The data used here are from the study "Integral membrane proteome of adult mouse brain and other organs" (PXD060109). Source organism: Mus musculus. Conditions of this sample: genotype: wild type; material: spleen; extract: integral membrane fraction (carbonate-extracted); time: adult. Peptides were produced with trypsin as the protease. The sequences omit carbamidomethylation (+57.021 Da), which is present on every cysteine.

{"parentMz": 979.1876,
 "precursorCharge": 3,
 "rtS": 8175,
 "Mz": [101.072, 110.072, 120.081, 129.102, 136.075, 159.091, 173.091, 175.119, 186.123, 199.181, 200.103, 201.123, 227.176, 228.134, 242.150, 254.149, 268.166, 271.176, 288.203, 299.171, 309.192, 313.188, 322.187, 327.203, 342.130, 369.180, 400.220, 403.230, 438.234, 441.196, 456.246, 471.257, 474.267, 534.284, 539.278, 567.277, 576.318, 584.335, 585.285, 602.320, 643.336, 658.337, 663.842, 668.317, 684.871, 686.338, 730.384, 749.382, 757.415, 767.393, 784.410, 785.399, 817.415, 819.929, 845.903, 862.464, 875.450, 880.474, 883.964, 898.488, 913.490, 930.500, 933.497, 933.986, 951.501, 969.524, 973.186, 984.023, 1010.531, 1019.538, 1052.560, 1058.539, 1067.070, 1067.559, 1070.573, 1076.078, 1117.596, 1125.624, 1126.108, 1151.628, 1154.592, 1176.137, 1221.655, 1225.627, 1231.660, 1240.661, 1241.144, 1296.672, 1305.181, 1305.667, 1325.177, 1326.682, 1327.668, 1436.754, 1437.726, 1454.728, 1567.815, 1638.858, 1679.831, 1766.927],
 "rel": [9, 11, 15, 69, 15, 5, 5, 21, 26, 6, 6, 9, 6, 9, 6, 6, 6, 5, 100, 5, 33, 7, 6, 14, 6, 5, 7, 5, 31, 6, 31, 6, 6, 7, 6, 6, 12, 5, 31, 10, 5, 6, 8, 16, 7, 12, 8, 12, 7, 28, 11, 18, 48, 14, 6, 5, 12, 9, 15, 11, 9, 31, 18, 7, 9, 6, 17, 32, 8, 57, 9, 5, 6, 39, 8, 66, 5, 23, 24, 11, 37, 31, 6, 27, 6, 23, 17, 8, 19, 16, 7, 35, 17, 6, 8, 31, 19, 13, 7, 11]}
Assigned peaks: 101.072 = imm Q; 110.072 = imm H; 173.091 = int AT; 175.119 = y1+; 186.123 = int GK; 200.103 = int QA; 201.123 = int TV; 228.134 = int VQ; 242.150 = int LQ; 271.176 = y2-NH3+; 288.203 = y2+; 299.171 = int VQA; 309.192 = b3-H2O+; 313.188 = int QAL; 327.203 = b3+; 400.220 = int ATVQ; 403.230 = y3+; 438.234 = b4-H2O+; 456.246 = b4+; 474.267 = y4+; 534.284 = y9++; 567.277 = b5-H2O+; 576.318 = b11-H2O++; 585.285 = b5+; 602.320 = y5+; 658.337 = a6+; 663.842 = y12++; 684.871 = b13++; 686.338 = b6+; 730.384 = y6+; 757.415 = a7+; 767.393 = b7-H2O+; 784.410 = y14++; 785.399 = b7+; 817.415 = y7+; 819.929 = y15++; 875.450 = y16-NH3++; 880.474 = b8-H2O+; 883.964 = y16++; 898.488 = b8+; 930.500 = y8+; 933.497 = y17++; 969.524 = b9+; 973.186 = prec-H2O+++; 984.023 = y18++; 1010.531 = y19-H2O++; 1019.538 = y19++; 1052.560 = b10-H2O+; 1067.070 = y20-H2O++; 1067.559 = y9+; 1070.573 = b10+; 1076.078 = y20++; 1125.624 = y21++; 1151.628 = b11-H2O+; 1154.592 = y10+; 1176.137 = y22++; 1225.627 = y11+; 1240.661 = y23++; 1296.672 = y24-NH3++; 1305.181 = y24++; 1326.682 = y12+; 1454.728 = y13+; 1567.815 = y14+; 1638.858 = y15+; 1766.927 = y16+
Suggested sequence: [+27.9949]-LGKEETVLATVQALQTASHLSQQADLR, uncertain, 55%; else LGK[+27.9949]EETVLATVQALQTASHLSQQADLR, outside chance, 35%
The peaks do not settle the modification site.
Protein match: Dolichyl-diphosphooligosaccharide--protein glycosyltransferase subunit 2 (Rpn2, Q9DBG6)
Location: 152-178